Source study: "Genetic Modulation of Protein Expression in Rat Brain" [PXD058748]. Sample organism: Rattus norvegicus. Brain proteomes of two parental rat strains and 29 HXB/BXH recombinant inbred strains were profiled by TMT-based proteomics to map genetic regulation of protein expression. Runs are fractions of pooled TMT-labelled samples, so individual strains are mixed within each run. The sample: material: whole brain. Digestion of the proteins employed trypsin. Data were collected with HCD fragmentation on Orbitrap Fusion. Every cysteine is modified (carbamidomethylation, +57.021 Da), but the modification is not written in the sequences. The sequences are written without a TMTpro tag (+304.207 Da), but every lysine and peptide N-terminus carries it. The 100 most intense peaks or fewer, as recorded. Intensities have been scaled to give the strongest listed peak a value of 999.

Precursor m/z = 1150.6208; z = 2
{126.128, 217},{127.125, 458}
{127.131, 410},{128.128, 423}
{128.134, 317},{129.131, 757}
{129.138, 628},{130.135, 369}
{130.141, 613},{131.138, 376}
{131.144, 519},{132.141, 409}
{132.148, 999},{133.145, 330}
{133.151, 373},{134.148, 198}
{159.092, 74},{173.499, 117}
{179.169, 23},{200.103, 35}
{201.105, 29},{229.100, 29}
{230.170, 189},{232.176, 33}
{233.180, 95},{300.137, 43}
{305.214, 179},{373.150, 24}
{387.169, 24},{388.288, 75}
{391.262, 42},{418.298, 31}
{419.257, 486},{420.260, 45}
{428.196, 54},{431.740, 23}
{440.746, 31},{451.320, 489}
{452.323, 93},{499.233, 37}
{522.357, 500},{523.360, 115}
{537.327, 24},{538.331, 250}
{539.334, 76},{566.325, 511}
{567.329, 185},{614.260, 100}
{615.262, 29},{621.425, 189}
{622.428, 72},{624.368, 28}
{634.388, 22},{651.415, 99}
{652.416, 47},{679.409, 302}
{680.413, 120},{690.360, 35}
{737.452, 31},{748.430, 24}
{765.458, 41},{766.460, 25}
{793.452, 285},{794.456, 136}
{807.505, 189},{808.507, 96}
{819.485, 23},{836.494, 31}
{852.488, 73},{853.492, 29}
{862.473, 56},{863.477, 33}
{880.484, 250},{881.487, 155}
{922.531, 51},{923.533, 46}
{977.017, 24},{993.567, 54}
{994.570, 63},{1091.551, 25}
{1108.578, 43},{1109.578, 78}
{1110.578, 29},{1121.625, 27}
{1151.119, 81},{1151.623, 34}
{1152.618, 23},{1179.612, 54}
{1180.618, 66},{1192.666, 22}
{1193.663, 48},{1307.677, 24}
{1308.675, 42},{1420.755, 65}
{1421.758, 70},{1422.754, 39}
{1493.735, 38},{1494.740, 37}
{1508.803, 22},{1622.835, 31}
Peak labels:
451.320  y1 +K
522.357  y2 +A
621.425  y3 +V
807.505  y4 +W
922.531  y5 +D
993.567  y6 +A
1121.625  y7 +Q
1192.666  y8 +A
1420.755  y10 +PM
419.257  b1 +N
566.325  b2 +F
679.409  b3 +I
793.452  b4 +N
880.484  b5 +S
1108.578  b7 +PM
1179.612  b8 +A
1307.677  b9 +Q
1493.735  b11 +AD
862.473  b5-H2O
1091.551  b7-NH3
391.262  a1
538.331  a2
651.415  a3
765.458  a4
852.488  a5
1151.623  a8
200.103  int. AQ
201.105  int. PM-CO
229.100  int. PM
300.137  int. PMA
373.150  int. ADW
387.169  int. SPMA
428.196  int. PMAQ
499.233  int. PMAQA
614.260  int. PMAQAD
159.092  imm(W)
305.214  intact tag
126.128  tag reporter
127.125  tag reporter
127.131  tag reporter
128.128  tag reporter
128.134  tag reporter
129.131  tag reporter
129.138  tag reporter
130.135  tag reporter
130.141  tag reporter
131.138  tag reporter
131.144  tag reporter
132.141  tag reporter
132.148  tag reporter
133.145  tag reporter
133.151  tag reporter
134.148  tag reporter
420.260  b1 isotope
452.323  y1 isotope
523.360  y2 isotope
539.334  a2 isotope
567.329  b2 isotope
615.262  int. PMAQAD isotope
622.428  y3 isotope
652.416  a3 isotope
680.413  b3 isotope
766.460  a4 isotope
794.456  b4 isotope
808.507  y4 isotope
853.492  a5 isotope
863.477  b5-H2O isotope
881.487  b5 isotope
923.533  y5 isotope
994.570  y6 isotope
1152.618  a8 isotope
1180.618  b8 isotope
1421.758  y10 isotope
1422.754  y10 2nd isotope
1494.740  b11 isotope
Rank 1: NFINSPMAQADWVAK, probability 0.99
Modified residues: only the fixed ones; Molecular formula: C92[13C]14H164N22[15N]4O28S; Precursor mass error: -0.4 ppm; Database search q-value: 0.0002